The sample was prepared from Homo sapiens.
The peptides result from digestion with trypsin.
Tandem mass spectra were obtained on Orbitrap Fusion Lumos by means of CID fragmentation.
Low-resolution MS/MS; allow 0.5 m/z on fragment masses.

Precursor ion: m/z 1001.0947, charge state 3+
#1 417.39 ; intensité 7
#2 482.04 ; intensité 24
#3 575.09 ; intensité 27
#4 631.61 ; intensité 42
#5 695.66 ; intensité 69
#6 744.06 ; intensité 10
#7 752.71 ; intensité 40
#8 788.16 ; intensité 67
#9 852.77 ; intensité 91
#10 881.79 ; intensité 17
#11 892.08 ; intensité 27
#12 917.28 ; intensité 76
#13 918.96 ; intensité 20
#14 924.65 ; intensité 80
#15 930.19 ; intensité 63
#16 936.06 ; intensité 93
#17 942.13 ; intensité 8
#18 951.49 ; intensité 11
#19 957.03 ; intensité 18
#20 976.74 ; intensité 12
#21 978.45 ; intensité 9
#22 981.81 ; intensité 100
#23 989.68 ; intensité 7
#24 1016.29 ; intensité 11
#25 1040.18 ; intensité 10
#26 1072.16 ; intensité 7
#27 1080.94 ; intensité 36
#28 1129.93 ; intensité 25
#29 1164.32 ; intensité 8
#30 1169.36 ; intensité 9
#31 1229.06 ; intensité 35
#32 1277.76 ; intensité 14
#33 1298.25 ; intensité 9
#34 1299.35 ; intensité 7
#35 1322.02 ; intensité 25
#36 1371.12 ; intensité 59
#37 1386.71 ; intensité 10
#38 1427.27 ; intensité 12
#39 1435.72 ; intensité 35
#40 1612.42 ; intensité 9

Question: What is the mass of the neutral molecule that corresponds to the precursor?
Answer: (m/z − 1.00728) × 3 = 3000.262 Da.

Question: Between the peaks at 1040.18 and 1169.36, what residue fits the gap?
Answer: Observed 129.18, residue mass 129.04, matched to glutamate (E).

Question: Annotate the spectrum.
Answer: y6 at 744.06, y8 +S(ph)E at 1040.18, y9 +E at 1169.36, y10 +E at 1298.25, y11 +E at 1427.27, y13 +NA at 1612.42, b3(2+) +(tmt)-K(tmt)FV at 417.39, b4(2+) +E at 482.04, b5(2+) +W at 575.09, b6(2+) +L at 631.61, b7(2+) +Q at 695.66, b8(2+) +N at 752.71, b9(2+) +A at 788.16, b10(2+) +E at 852.77, b11(2+) +E at 917.28, b12(2+) +E at 981.81, b14(2+) +S(ph)E at 1129.93, b16(2+) +S(ph)E at 1277.76, y8-H3PO4 at 942.13, b13-H3PO4(2+) at 1016.29, b14-H3PO4(2+) at 1080.94, b15-H3PO4(2+) at 1164.32, b16-H3PO4(2+) at 1229.06, b18-H3PO4(2+) at 1322.02, y10 13C at 1299.35

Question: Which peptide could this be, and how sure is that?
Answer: (tmt)-K(tmt)FVEWLQNAEEES(ph)ES(ph)EGEEN (confidence 0.99)

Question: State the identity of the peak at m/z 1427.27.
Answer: That's y11 at m/z 1427.27, in other words the last 11 residues (EEESESEGEEN), charge 1+.

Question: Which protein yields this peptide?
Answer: eIF5-mimic protein 1 (BZW2, Q9Y6E2), residues 400 to 419.

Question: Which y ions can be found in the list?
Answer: y6, y8, y9, y10, y11 and y13.